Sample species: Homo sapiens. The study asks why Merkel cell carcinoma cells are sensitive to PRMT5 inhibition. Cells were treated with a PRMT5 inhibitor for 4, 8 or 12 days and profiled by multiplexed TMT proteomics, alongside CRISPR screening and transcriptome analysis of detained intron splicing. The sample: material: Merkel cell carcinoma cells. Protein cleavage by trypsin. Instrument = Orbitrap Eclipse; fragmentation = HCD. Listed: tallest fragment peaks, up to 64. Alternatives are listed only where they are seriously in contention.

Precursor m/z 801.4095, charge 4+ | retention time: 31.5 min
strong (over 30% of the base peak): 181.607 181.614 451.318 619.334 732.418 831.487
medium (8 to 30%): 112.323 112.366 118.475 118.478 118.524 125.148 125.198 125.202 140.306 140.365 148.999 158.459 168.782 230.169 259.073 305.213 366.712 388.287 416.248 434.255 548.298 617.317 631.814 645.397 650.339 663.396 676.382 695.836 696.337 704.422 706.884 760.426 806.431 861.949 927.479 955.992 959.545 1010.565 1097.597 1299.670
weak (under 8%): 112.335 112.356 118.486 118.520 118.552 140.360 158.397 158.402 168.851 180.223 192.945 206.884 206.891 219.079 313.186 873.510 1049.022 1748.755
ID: [+304.2071]-ENALVQM[+15.9949]ADGNQAQLAMSHLN[+0.9840]GHK[+304.2071], firm
Calculated monoisotopic mass: 3201.6156 Da | Error: -2.1 ppm | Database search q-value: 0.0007 | Source protein: Polypyrimidine tract-binding protein 1 (PTBP1, P26599) | Measured neutral mass: 3201.609 Da | Order not shown by the fragments: A8-D9, N11-Q12, A13-Q14, A16-M17, G22-H23
Fragment matches:
451.318	y1
645.397	y3
760.426	y4
873.510	y5
1010.565	y6
1097.597	y7
1299.670	y9
650.339	y9(2+)
706.884	y10(2+)
806.431	y12(2+)
927.479	y14(2+)
955.992	y15(2+)
1049.022	y17(2+)
434.255	b1
548.298	b2
619.334	b3
732.418	b4
831.487	b5
959.545	b6
861.949	y13-NH3(2+)
704.422	a4
219.079	internal-M[+15.9949]A
313.186	internal-AQL
305.213	tag ion